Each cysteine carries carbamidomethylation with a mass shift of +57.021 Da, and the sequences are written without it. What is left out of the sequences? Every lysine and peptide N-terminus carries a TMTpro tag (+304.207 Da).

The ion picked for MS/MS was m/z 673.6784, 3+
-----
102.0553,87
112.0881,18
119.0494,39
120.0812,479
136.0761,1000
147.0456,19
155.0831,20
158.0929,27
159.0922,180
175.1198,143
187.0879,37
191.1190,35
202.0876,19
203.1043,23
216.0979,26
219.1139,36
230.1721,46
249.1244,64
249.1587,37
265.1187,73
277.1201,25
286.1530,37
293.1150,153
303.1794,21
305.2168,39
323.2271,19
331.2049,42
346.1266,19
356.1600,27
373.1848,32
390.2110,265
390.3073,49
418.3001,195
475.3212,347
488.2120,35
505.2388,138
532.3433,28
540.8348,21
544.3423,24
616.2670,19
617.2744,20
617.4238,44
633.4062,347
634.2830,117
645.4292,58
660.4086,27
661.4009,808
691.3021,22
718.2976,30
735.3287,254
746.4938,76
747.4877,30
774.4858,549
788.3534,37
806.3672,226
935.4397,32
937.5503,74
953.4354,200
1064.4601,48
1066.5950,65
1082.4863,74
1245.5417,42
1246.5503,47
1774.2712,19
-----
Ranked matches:
- LGWIYEFATEDSQR	secure
Modified residues: only the fixed ones
Chemical formula: C86[13C]7H136N20[15N]2O28
Bond coverage: 13 of 13
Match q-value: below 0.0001
Residues the ladder does not order: none
Assignments: immonium Y 136.0761; b3 661.4009; b4 774.4858; immonium F 120.0812; a3 633.4062; b2 475.3212; y3 390.2110; y6 735.3287; y7 806.3672; y8 953.4354; b1 418.3001; immonium W 159.0922; int(YE) 293.1150; y1 175.1198; y4 505.2388; y5 634.2830; immonium E 102.0553; a4 746.4938; b5 937.5503; y9 1082.4863; int(YE-CO) 265.1187; b6 1066.5950; int(EF-CO) 249.1244; a1 390.3073; y9-H2O 1064.4601; y10 13C 1246.5503; y10 1245.5417; cleaved tag 305.2168; y7-H2O 788.3534; y2-NH3 286.1530; int(FA) 219.1139; int(FA-CO) 191.1190; y4-NH3 488.2120; y3-NH3 373.1848; y6-NH3 718.2976; y1-NH3 158.0929; int(SQ) 216.0979; int(EF) 277.1201; y2 303.1794; int(TED) 346.1266; y5-H2O 616.2670; immonium R-NH3 112.0881

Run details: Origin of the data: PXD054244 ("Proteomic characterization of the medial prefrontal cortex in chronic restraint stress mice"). The sample originates from Mus musculus. Conditions of this sample: material: medial prefrontal cortex. The proteins had been digested by trypsin. The instrument in this experiment was Orbitrap Fusion Lumos.